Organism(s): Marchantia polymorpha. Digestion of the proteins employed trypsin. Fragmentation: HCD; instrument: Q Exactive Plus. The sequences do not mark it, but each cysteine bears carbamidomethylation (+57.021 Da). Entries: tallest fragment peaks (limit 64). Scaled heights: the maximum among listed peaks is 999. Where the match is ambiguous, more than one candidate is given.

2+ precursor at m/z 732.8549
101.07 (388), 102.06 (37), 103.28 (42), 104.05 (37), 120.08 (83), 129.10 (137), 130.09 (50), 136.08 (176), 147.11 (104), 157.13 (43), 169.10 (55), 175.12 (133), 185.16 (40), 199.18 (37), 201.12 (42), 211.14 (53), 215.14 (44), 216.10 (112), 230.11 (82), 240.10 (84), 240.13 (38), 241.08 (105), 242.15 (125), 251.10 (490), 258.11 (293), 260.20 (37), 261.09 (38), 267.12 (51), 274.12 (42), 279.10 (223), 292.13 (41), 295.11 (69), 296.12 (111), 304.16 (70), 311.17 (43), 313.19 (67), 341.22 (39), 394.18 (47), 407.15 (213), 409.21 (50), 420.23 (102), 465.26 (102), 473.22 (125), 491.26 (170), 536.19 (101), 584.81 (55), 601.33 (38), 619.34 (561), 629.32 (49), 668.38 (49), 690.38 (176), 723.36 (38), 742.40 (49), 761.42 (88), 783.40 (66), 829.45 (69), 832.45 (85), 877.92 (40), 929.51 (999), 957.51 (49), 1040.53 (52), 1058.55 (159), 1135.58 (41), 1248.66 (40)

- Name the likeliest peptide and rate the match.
  DYQEPAAAPLFDK
Match confidence: 99%

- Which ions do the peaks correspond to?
  101.07 imm(Q); 102.06 imm(E); 120.08 imm(F); 129.10 y1-18; 130.09 y1-17; 136.08 imm(Y); 147.11 y1; 169.10 internal PA; 211.14 internal PL; 230.11 internal QE-28; 240.10 internal QE-18; 240.13 internal PAA; 251.10 a2; 258.11 internal QE; 261.09 b2-18; 279.10 b2; 292.13 internal YQ; 311.17 internal PAAA; 407.15 b3; 465.26 y9^2; 536.19 b4; 584.81 y11-18^2; 601.33 y5-18; 619.34 y5; 690.38 y6; 761.42 y7; 832.45 y8; 929.51 y9; 1040.53 y10-18; 1058.55 y10

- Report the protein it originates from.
  Uncharacterized protein (AXG93_3102s1480, A0A176W9S1), residues 30 to 42.

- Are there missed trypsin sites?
  No, none.